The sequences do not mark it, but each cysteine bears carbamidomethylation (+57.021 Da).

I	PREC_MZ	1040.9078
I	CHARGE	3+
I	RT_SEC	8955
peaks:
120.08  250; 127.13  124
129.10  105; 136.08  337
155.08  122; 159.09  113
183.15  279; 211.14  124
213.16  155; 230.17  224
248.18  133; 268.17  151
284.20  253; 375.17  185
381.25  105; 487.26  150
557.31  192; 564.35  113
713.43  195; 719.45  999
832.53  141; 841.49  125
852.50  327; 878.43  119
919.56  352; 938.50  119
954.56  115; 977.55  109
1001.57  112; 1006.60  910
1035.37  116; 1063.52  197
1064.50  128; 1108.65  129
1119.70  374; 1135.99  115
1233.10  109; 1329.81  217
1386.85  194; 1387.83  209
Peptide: LVAAPLFELYDNAPGYGPIISSLPQLLSR(+6)
Posterior probability: 99%
PTMs: a heavy SILAC label on R29
Chemical formula: C140[13C]6H228N34O41
Theoretical neutral mass: 3119.7003 Da
Precursor mass error: +0.4 ppm
Share of listed intensity explained: 69%
Bonds covered: 14 of 28
Protein's organism: Homo sapiens
Precursor neutral mass: 3119.702 Da
Order taken from the database: L1-V2, A4-E8, Y10-A13, P14-Y16, P18-I19, P24-L26, S28-R29
Annotation: y6 at 719.45, y9 at 1006.60, y10 at 1119.70, y8 at 919.56, immonium Y at 136.08, y16^2 at 852.50, int. PL-CO at 183.15, b3 at 284.20, immonium F at 120.08, y12 at 1329.81, y13 at 1386.85, int. PGYG at 375.17, b2 at 213.16, y2 at 268.17, int. PLFE at 487.26, y7 at 832.53, b8 at 841.49, int. PL at 211.14, int. PG at 155.08, b9 at 954.56, y3 at 381.25

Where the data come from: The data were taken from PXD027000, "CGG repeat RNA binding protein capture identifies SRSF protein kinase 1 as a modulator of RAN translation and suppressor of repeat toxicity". Organism of origin: Homo sapiens. The study captures proteins bound to CGG repeat RNA inside cells to find regulators of repeat-associated non-AUG (RAN) translation in FXTAS. HEK293T cells were SILAC-labelled, with light cells expressing a PP7-tagged AUG-nLuc control RNA, medium cells a CGG100 repeat RNA and heavy cells a GGGGCC70 repeat RNA. Tagged RNAs were pulled down via FLAG-tagged PP7 coat protein under basal conditions or after thapsigargin-induced stress, in two independent experiments. Sample conditions: strain: HEK293T; material: cells; extract: FLAG pull-down of PP7-tagged RNA. Proteins were digested with trypsin. The instrument in this experiment was Orbitrap Fusion; ions were fragmented by HCD.